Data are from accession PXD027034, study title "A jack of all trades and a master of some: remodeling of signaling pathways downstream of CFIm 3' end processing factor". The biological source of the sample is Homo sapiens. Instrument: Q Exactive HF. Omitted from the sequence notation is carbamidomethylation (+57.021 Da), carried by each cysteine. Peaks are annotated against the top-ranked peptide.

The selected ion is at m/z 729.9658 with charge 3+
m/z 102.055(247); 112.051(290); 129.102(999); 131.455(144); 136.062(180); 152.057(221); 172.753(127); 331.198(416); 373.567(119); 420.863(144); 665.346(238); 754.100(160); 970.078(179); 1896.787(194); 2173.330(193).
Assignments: none
Suggested sequence: none found